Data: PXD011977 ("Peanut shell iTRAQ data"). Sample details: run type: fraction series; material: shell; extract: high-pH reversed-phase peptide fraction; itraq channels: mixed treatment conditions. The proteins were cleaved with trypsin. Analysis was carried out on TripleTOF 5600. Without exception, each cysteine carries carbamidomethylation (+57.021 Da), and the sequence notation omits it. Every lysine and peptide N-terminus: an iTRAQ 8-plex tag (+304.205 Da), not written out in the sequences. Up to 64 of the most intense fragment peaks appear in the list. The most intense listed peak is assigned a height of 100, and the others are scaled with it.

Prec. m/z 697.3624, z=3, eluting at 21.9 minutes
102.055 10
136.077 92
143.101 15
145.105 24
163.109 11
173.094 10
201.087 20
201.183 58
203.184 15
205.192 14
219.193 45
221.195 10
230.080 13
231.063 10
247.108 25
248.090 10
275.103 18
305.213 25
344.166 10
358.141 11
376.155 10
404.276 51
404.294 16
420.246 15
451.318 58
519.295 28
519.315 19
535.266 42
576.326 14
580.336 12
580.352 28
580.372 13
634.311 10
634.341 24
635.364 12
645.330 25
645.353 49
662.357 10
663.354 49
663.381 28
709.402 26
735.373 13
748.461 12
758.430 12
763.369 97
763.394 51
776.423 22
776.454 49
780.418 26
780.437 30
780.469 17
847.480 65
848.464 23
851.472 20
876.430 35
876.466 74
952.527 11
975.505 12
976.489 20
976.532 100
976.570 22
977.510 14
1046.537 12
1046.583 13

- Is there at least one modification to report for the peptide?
  No.

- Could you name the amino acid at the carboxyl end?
  Lysine (K)

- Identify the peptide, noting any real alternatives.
  VNGSLAEYTAAEEK
P(correct): 99%

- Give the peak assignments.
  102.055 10 imm. E
136.077 92 imm. Y
143.101 15 ?
145.105 24 ?
163.109 11 ?
173.094 10 ?
201.087 20 ?
201.183 58 ?
203.184 15 ?
205.192 14 ?
219.193 45 ?
221.195 10 ?
230.080 13 ?
231.063 10 ?
247.108 25 ?
248.090 10 ?
275.103 18 ?
305.213 25 tag ion
344.166 10 ?
358.141 11 ?
376.155 10 ?
404.276 51 b1+
404.294 16 ?
420.246 15 ?
451.318 58 y1+
519.295 28 ?
519.315 19 ?
535.266 42 ?
576.326 14 ?
580.336 12 ?
580.352 28 y2+
580.372 13 ?
634.311 10 ?
634.341 24 ?
635.364 12 ?
645.330 25 ?
645.353 49 b4-NH3+
662.357 10 ?
663.354 49 ?
663.381 28 ?
709.402 26 y3+
735.373 13 ?
748.461 12 ?
758.430 12 b5-NH3+
763.369 97 ?
763.394 51 ?
776.423 22 ?
776.454 49 ?
780.418 26 ?
780.437 30 y4+
780.469 17 ?
847.480 65 ?
848.464 23 ?
851.472 20 y5+
876.430 35 ?
876.466 74 ?
952.527 11 y6+
975.505 12 ?
976.489 20 ?
976.532 100 ?
976.570 22 ?
977.510 14 ?
1046.537 12 ?
1046.583 13 ?

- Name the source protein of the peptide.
  Enoyl reductase (ER) domain-containing protein (Ahy_A06g029967, A0A445CUR8), residues 110 to 123; number of other genes with the same peptide: 1.

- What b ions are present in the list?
  b1.

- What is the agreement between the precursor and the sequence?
  The theoretical value, m/z 697.3790, yields a relative error of -23.9 ppm.

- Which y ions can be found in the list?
  y1, y2, y3, y4, y5 and y6.